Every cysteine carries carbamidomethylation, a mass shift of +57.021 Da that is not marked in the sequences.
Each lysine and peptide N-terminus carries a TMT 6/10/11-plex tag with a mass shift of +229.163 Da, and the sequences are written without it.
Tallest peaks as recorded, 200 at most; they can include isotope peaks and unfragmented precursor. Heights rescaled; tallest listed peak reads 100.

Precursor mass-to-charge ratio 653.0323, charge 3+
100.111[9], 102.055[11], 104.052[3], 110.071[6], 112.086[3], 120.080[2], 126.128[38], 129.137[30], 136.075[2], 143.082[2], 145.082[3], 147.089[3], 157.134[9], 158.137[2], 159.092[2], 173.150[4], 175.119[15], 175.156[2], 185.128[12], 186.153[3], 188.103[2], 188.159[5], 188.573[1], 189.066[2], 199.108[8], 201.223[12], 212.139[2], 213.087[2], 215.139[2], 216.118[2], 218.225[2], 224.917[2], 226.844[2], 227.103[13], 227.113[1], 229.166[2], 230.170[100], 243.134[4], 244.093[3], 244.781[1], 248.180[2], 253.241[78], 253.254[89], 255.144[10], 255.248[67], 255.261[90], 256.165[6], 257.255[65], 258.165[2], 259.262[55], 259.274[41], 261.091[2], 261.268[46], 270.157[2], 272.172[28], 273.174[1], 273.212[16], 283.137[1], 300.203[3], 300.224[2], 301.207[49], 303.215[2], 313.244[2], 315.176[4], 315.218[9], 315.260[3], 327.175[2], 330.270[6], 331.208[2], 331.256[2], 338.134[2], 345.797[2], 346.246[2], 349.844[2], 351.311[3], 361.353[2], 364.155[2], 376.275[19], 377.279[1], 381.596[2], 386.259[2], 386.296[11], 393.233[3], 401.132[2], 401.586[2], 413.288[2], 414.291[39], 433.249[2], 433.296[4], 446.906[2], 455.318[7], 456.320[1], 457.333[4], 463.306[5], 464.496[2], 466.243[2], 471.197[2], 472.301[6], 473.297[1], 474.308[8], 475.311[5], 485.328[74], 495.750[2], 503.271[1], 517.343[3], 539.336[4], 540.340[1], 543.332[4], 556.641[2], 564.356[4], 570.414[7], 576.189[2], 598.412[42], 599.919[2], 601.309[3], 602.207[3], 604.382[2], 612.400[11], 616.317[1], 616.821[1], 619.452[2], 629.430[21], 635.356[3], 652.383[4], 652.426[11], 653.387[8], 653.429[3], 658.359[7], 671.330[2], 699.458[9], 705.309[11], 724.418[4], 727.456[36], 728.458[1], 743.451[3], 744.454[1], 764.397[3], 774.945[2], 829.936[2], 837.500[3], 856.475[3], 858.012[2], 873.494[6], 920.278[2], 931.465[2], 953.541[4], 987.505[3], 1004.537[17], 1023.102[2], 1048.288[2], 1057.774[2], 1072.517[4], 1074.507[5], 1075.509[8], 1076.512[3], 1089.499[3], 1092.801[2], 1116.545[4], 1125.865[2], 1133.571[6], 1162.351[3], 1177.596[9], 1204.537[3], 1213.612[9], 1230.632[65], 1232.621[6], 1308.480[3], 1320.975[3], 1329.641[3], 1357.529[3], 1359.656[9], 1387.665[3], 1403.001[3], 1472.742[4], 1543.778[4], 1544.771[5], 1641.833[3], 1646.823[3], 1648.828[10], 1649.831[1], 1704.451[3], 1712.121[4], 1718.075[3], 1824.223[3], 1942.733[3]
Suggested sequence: AIALEPEMEDKPR 99%
Calculated monoisotopic mass: 1956.0756 Da
Error: -0.3 ppm
Matched intensity: 41%
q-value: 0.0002
From protein: RNA polymerase-associated protein CTR9 (MGAL_10B093500, A0A8B6HP61)
Organism: Mytilus galloprovincialis
Measured neutral mass: 1956.075 Da
Stretches of unproven order: none
Fragment ions:
m/z 102.055: immonium E
m/z 104.052: immonium M
m/z 112.086: immonium R-NH3
m/z 126.128: tag reporter
m/z 129.137: tag reporter
m/z 175.119: y(1)
m/z 230.170: cleaved tag
m/z 255.144: y(2)-NH3
m/z 272.172: y(2)
m/z 273.174: y(2)+i
m/z 273.212: a(1)
m/z 301.207: b(1)
m/z 315.218: y(3)^2
m/z 386.296: a(2)
m/z 414.291: b(2)
m/z 457.333: a(3)
m/z 485.328: b(3)
m/z 570.414: a(4)
m/z 598.412: b(4)
m/z 602.207: PEMED internal
m/z 612.400: y(3)-NH3
m/z 629.430: y(3)
m/z 671.330: y(9)-H2O^2
m/z 699.458: a(5)
m/z 727.456: b(5)
m/z 728.458: b(5)+i
m/z 856.475: y(5)-NH3
m/z 873.494: y(5)
m/z 953.541: b(7)
m/z 987.505: y(6)-NH3
m/z 1004.537: y(6)
m/z 1116.545: y(7)-NH3
m/z 1133.571: y(7)
m/z 1213.612: b(9)
m/z 1230.632: y(8)
m/z 1359.656: y(9)
m/z 1472.742: y(10)
m/z 1543.778: y(11)
m/z 1544.771: y(11)+i

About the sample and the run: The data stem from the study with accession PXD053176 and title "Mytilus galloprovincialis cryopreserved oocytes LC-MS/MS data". Species sampled: Mytilus galloprovincialis. Peptides were produced with trypsin as the protease. Note that the instrument was LTQ Orbitrap Elite.